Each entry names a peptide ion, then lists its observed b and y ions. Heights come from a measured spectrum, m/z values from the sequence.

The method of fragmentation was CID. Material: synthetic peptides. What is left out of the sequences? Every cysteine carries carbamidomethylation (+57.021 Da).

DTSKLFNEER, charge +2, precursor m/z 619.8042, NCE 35
175.119 2 y1
217.082 3 b2
304.114 37 b3
432.209 7 b4
433.204 12 y3
468.227 21 b8(2+)
511.767 34 y8(2+)
532.748 2 b9(2+)
545.293 25 b5
547.247 26 y4
562.291 62 y9(2+)
692.361 5 b6
694.315 100 y5
806.404 6 b7
807.400 96 y6
935.447 23 b8
1022.527 9 y8
1064.490 4 b9

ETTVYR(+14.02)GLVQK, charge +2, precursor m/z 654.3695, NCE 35
231.098 2 b2
275.171 11 y2
332.145 7 b3
357.735 1 y6(2+)
374.240 12 y3
431.214 4 b4
439.266 3 y7(2+)
487.324 5 y4
488.801 9 y8(2+)
517.287 3 b9(2+)
539.324 30 y9(2+)
544.345 18 y5
581.317 3 b10(2+)
589.848 46 y10(2+)
714.462 14 y6
764.394 13 b6
821.415 4 b7
877.525 32 y7
934.499 28 b8
976.594 9 y8
1033.568 100 b9
1077.641 9 y9
1161.626 60 b10
1178.689 2 y10

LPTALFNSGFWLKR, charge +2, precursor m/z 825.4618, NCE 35
303.214 6 y2
312.192 3 b3
383.229 18 b4
416.298 10 y3
447.253 2 y7(2+)
496.313 12 b5
504.275 2 y8(2+)
577.809 8 y9(2+)
602.377 16 y4
634.351 14 y10(2+)
643.381 11 b6
669.870 17 y11(2+)
720.393 29 y12(2+)
738.406 4 b13(2+)
749.446 10 y5
757.424 10 b7
768.920 100 y13(2+)
806.467 27 y6
844.456 2 b8
893.499 31 y7
901.478 2 b9
1007.542 61 y8
1048.546 4 b10
1154.611 91 y9
1234.625 4 b11
1267.695 29 y10
1338.732 10 y11
1347.710 6 b12
1439.779 14 y12
1475.805 7 b13

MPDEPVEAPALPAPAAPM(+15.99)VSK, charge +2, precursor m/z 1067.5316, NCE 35
344.127 1 b3
473.170 6 b4
570.223 1 b5
577.301 15 y5
648.339 4 y6
669.291 5 b6
798.334 15 b7
816.428 22 y8
831.450 10 y17(2+)
869.371 39 b8
887.466 2 y9
895.971 2 y18(2+)
966.424 3 b9
984.518 87 y10
1002.011 3 y20(2+)
1037.461 8 b10
1097.602 10 y11
1150.545 46 b11
1168.639 3 y12
1247.598 2 b12
1265.692 100 y13
1318.635 13 b13
1336.729 25 y14
1415.688 1 b14
1465.772 9 y15
1486.725 3 b15
1557.762 12 b16
1564.840 1 y16
1661.893 9 y17

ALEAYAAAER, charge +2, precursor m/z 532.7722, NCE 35
175.119 5 y1
185.128 30 b2
304.162 26 y2
314.171 29 b3
340.672 4 y6(2+)
375.199 62 y3
376.190 10 y7(2+)
385.208 42 b4
440.712 37 y8(2+)
446.236 76 y4
497.254 9 y9(2+)
517.273 83 y5
548.271 40 b5
619.309 54 b6
680.336 100 y6
690.346 44 b7
751.373 72 y7
761.383 23 b8
880.416 80 y8
890.425 13 b9

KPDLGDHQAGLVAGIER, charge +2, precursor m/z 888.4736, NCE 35
304.162 2 y2
341.182 3 b3
454.266 2 b4
474.267 6 y4
481.738 2 b9(2+)
511.287 2 b5
545.304 11 y5
566.791 1 b11(2+)
575.820 7 y11(2+)
626.314 50 b6
644.373 11 y6
651.844 2 b13(2+)
661.844 4 y13(2+)
680.354 1 b14(2+)
718.386 23 y14(2+)
757.457 4 y7
763.373 9 b7
775.900 60 y15(2+)
801.418 3 b16(2+)
814.478 17 y8
824.426 34 y16(2+)
962.469 8 b9
1013.574 19 y10
1132.575 5 b11
1150.633 100 y11
1231.643 9 b12
1265.660 4 y12
1302.680 5 b13
1322.681 15 y13
1359.702 2 b14
1435.765 24 y14
1550.792 8 y15
1601.828 6 b16

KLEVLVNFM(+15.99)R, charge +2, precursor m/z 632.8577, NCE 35
242.186 10 b2
371.229 10 b3
469.223 10 y3
470.297 27 b4
568.810 3 y9(2+)
583.381 87 b5
682.450 100 b6
795.418 73 y6
796.493 30 b7
894.487 50 y7
943.561 3 b8
1023.529 70 y8
1090.597 3 b9
1136.613 50 y9

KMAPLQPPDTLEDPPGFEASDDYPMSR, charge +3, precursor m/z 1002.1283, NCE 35
331.180 1 b3
442.184 1 y7(2+)
490.244 10 y4
541.317 3 b5
596.823 1 b11(2+)
653.308 14 y5
661.345 1 b12(2+)
669.375 28 b6
718.858 3 b13(2+)
736.312 4 y13(2+)
766.428 2 b7
767.385 4 b14(2+)
768.334 24 y6
784.838 100 y14(2+)
815.911 2 b15(2+)
842.351 12 y15(2+)
844.422 4 b16(2+)
883.361 5 y7
906.873 3 y16(2+)
917.956 8 b17(2+)
963.415 3 y17(2+)
970.393 16 y8
978.508 5 b9
982.477 8 b18(2+)
1013.939 1 y18(2+)
1017.996 2 b19(2+)
1041.431 8 y9
1061.512 4 b20(2+)
1079.555 3 b10
1119.025 1 b21(2+)
1119.978 3 y20(2+)
1168.505 64 y21(2+)
1170.473 13 y10
1176.539 6 b22(2+)
1192.639 4 b11
1232.534 2 y22(2+)
1258.070 15 b23(2+)
1289.076 1 y23(2+)
1306.597 2 b24(2+)
1317.542 4 y11
1321.682 8 b12
1337.603 6 y24(2+)
1373.121 2 y25(2+)
1374.563 3 y12
1436.709 35 b13
1438.641 12 y26(2+)
1471.616 7 y13
1533.762 2 b14
1568.669 11 y14
1683.696 2 y15

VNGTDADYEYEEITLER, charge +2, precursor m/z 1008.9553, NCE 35
304.162 5 y2
372.188 2 b4
417.246 17 y3
487.215 6 b5
518.293 73 y4
558.252 4 b6
631.377 29 y5
673.279 12 b7
760.420 41 y6
765.852 1 y12(2+)
836.342 10 b8
873.889 5 y14(2+)
889.463 57 y7
902.400 22 y15(2+)
959.421 12 y16(2+)
965.385 21 b9
1052.526 100 y8
1128.448 8 b10
1181.568 85 y9
1257.491 8 b11
1344.632 74 y10
1386.533 9 b12
1459.659 58 y11
1499.617 18 b13
1530.696 31 y12
1600.665 4 b14
1645.723 20 y13
1713.749 4 b15
1746.771 5 y14
1803.792 6 y15
1842.792 3 b16

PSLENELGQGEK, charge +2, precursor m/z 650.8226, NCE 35
185.092 2 b2
276.155 4 y2
298.176 12 b3
316.174 2 y6(2+)
333.177 28 y3
380.695 6 y7(2+)
427.219 34 b4
437.717 2 y8(2+)
461.235 11 y4
502.238 7 y9(2+)
518.257 94 y5
541.262 19 b5
558.780 16 y10(2+)
602.296 13 y11(2+)
631.341 71 y6
670.304 21 b6
760.384 39 y7
783.388 16 b7
840.410 7 b8
874.427 100 y8
968.468 14 b9
1003.469 61 y9
1025.490 5 b10
1116.553 60 y10
1154.532 13 b11
1203.585 31 y11

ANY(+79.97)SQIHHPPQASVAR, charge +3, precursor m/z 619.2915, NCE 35
186.087 2 b2
246.156 2 y2
345.224 1 y3
364.706 14 y7(2+)
413.233 100 y8(2+)
429.117 18 b3
432.257 4 y4
481.762 27 y9(2+)
503.294 13 y5
516.149 15 b4
550.291 22 y10(2+)
564.735 5 b9(2+)
606.833 26 y11(2+)
613.261 8 b10(2+)
631.352 5 y6
644.208 4 b5
670.863 8 y12(2+)
677.290 5 b11(2+)
712.809 3 b12(2+)
714.379 49 y13(2+)
728.405 19 y7
756.325 2 b13(2+)
757.292 6 b6
805.859 2 b14(2+)
825.458 59 y8
835.894 61 y14(2+)
841.378 7 b15(2+)
892.915 6 y15(2+)
894.351 15 b7
962.517 6 y9
1031.409 34 b8

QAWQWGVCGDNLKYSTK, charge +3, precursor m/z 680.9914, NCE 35
200.103 1 b2
335.193 2 y3
370.221 5 y6(2+)
386.182 4 b3
427.243 9 y7(2+)
484.756 3 y8(2+)
498.256 11 y4
513.267 10 y9(2+)
514.241 6 b4
593.282 42 y10(2+)
626.351 5 y5
642.816 12 y11(2+)
671.327 100 y12(2+)
700.320 3 b5
739.435 7 y6
757.342 3 b6
764.367 95 y13(2+)
772.359 3 b13(2+)
828.396 25 y14(2+)
853.478 4 y7
856.410 2 b7
921.436 64 y15(2+)
947.931 4 b16(2+)
956.954 7 y16(2+)
968.505 2 y8
1025.526 4 y9
1185.557 4 y10
1284.625 1 y11